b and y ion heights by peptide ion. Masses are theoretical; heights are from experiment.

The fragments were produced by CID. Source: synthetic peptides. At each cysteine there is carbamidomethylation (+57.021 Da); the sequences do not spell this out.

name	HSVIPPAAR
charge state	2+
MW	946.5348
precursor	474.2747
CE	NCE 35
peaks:
175.1190 = 82 y1
219.1290 = 2 b4^2
225.0982 = 41 b2
246.1561 = 10 y2
256.1530 = 7 y5^2
267.6554 = 2 b5^2
316.1818 = 11 b6^2
324.1666 = 27 b3
351.7003 = 42 b7^2
362.2292 = 7 y7^2
387.2189 = 15 b8^2
405.7452 = 8 y8^2
414.2459 = 23 y4
437.2507 = 90 b4
511.2987 = 100 y5
534.3035 = 14 b5
624.3828 = 52 y6
631.3562 = 63 b6
702.3933 = 47 b7
723.4512 = 62 y7
773.4304 = 39 b8
810.4832 = 44 y8
$$$$

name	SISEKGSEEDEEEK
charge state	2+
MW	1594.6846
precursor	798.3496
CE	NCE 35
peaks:
276.1554 = 4 y2
288.1554 = 2 b3
345.1768 = 4 b7^2
405.1980 = 2 y3
417.1980 = 4 b4
454.1800 = 1 y7^2
474.2195 = 1 b9^2
526.2067 = 1 y9^2
531.7329 = 1 b10^2
534.2406 = 18 y4
545.2930 = 2 b5
590.2542 = 18 y10^2
602.3144 = 5 b6
649.2675 = 12 y5
654.7755 = 7 y11^2
660.7755 = 1 b12^2
689.3464 = 9 b7
698.2915 = 66 y12^2
725.2968 = 1 b13^2
754.8336 = 3 y13^2
778.3101 = 14 y6
818.3890 = 5 b8
907.3527 = 9 y7
947.4316 = 6 b9
994.3848 = 17 y8
1051.4062 = 100 y9
1062.4586 = 17 b10
1179.5012 = 19 y10
1191.5012 = 5 b11
1308.5437 = 3 y11
1320.5437 = 13 b12
1395.5758 = 14 y12
1449.5863 = 9 b13
$$$$

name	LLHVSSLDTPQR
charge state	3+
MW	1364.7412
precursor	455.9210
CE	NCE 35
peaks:
152.0924 = 1 y2^2
175.1190 = 5 y1
182.6208 = 1 b3^2
200.6188 = 25 y3^2
227.1754 = 8 b2
232.1550 = 1 b4^2
251.1426 = 20 y4^2
275.6710 = 1 b5^2
303.1775 = 8 y2
308.6561 = 8 y5^2
319.1870 = 4 b6^2
364.2343 = 13 b3
365.1981 = 4 y6^2
375.7291 = 48 b7^2
400.2303 = 100 y3
408.7141 = 2 y7^2
433.2425 = 49 b8^2
452.2302 = 1 y8^2
463.3027 = 5 b4
483.7664 = 96 b9^2
501.2780 = 30 y4
532.2928 = 2 b10^2
550.3348 = 5 b5
570.2938 = 4 y10^2
596.3220 = 4 b11^2
616.3049 = 49 y5
626.8359 = 1 y11^2
637.3668 = 32 b6
729.3890 = 1 y6
750.4509 = 20 b7
816.4210 = 1 y7
865.4778 = 13 b8
903.4531 = 1 y8
966.5255 = 8 b9
1063.5782 = 1 b10
$$$$

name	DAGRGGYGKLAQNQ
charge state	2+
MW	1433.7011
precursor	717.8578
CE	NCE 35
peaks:
244.0928 = 4 b3
261.1194 = 10 y2
339.1537 = 1 b7^2
389.1779 = 5 y3
400.1939 = 7 b4
431.7119 = 1 b9^2
457.2154 = 2 b5
460.2150 = 9 y4
461.2431 = 1 y8^2
488.2540 = 2 b10^2
514.2368 = 7 b6
518.2645 = 1 y10^2
523.7725 = 3 b11^2
573.2991 = 8 y5
587.8018 = 11 b12^2
596.3151 = 6 y11^2
624.8258 = 14 y12^2
644.8233 = 36 b13^2
660.3444 = 100 y13^2
677.3002 = 18 b7
701.3940 = 11 y6
734.3217 = 9 b8
758.4155 = 9 y7
862.4166 = 33 b9
921.4789 = 2 y8
975.5007 = 29 b10
978.5003 = 1 y9
1035.5217 = 8 y10
1046.5377 = 28 b11
1174.5963 = 19 b12
1191.6229 = 1 y11
1248.6444 = 1 y12
1288.6393 = 4 b13
$$$$

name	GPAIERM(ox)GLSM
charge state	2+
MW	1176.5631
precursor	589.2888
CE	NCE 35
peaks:
226.1186 = 16 b3
237.0903 = 45 y2
339.2027 = 14 b4
350.1744 = 2 y3
386.1945 = 1 b7^2
407.1959 = 4 y4
414.7053 = 6 b8^2
420.1911 = 1 y7^2
468.2453 = 10 b5
471.2473 = 31 b9^2
476.7332 = 11 y8^2
512.2517 = 3 y9^2
514.7633 = 74 b10^2
554.2313 = 8 y5
560.7781 = 36 y10^2
624.3464 = 13 b6
710.3324 = 33 y6
771.3818 = 12 b7
828.4033 = 10 b8
839.3750 = 70 y7
941.4873 = 100 b9
952.4590 = 29 y8
1023.4962 = 11 y9
1028.5193 = 7 b10
$$$$

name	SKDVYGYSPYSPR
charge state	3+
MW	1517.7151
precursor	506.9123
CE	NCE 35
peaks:
166.0842 = 1 b3^2
175.1190 = 1 y1
180.1055 = 1 y3^2
216.1343 = 3 b2
272.1717 = 2 y2
297.1501 = 1 b5^2
310.1635 = 100 y5^2
325.6609 = 1 b6^2
331.1612 = 1 b3
353.6796 = 58 y6^2
359.2037 = 14 y3
407.1925 = 12 b7^2
430.2296 = 9 b4
435.2112 = 4 y7^2
450.7085 = 76 b8^2
463.7220 = 5 y8^2
499.2349 = 4 b9^2
522.2671 = 17 y4
545.2536 = 7 y9^2
580.7666 = 12 b10^2
593.2930 = 7 b5
619.3198 = 90 y5
624.2826 = 2 b11^2
650.3144 = 5 b6
652.3013 = 2 y11^2
706.3519 = 16 y6
716.3488 = 1 y12^2
813.3777 = 22 b7
869.4152 = 1 y7
900.4098 = 41 b8
926.4366 = 1 y8
997.4625 = 1 b9
1089.5000 = 1 y9
1160.5259 = 1 b10
$$$$

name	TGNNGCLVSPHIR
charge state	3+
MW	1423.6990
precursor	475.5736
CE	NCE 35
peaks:
159.0764 = 19 b2
175.1190 = 5 y1
213.1346 = 26 y3^2
261.6610 = 25 y4^2
273.1194 = 8 b3
288.2030 = 6 y2
305.1770 = 67 y5^2
354.7112 = 18 y6^2
387.1623 = 14 b4
411.2532 = 35 y7^2
425.2619 = 11 y3
444.1837 = 19 b5
491.2686 = 13 y8^2
519.7793 = 79 y9^2
522.3147 = 62 y4
569.2589 = 4 b11^2
576.8008 = 70 y10^2
604.2144 = 16 b6
609.3467 = 99 y5
633.8222 = 100 y11^2
662.3329 = 44 y12^2
708.4152 = 29 y6
717.2985 = 25 b7
816.3669 = 6 b8
821.4992 = 8 y7
903.3989 = 2 b9
981.5298 = 1 y8
1038.5513 = 1 y9
1137.5106 = 1 b11
$$$$

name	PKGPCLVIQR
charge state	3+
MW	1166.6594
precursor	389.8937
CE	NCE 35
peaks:
113.5811 = 1 b2^2
175.1190 = 3 y1
208.6344 = 1 y3^2
226.1550 = 3 b2
258.1686 = 10 y4^2
283.1765 = 1 b3
303.1775 = 24 y2
380.2292 = 1 b4
394.7260 = 1 y6^2
416.2616 = 100 y3
443.2524 = 3 y7^2
471.7631 = 4 y8^2
497.2811 = 1 b9^2
515.3300 = 50 y4
535.8106 = 5 y9^2
540.2599 = 5 b5
628.4141 = 9 y5
653.3439 = 12 b6
752.4124 = 5 b7
788.4447 = 1 y6
865.4964 = 1 b8
885.4975 = 1 y7
942.5189 = 1 y8
$$$$

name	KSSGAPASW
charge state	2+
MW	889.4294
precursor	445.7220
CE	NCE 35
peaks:
180.5975 = 1 b4^2
205.0972 = 55 y1
216.1161 = 3 b5^2
216.1343 = 3 b2
264.6425 = 1 b6^2
292.1292 = 44 y2
300.1610 = 1 b7^2
303.1663 = 2 b3
343.6770 = 3 b8^2
360.1878 = 2 b4
363.1663 = 3 y3
431.2249 = 91 b5
460.2191 = 75 y4
528.2776 = 3 b6
531.2562 = 3 y5
588.2776 = 2 y6
599.3148 = 48 b7
675.3097 = 3 y7
686.3468 = 100 b8
762.3417 = 1 y8
$$$$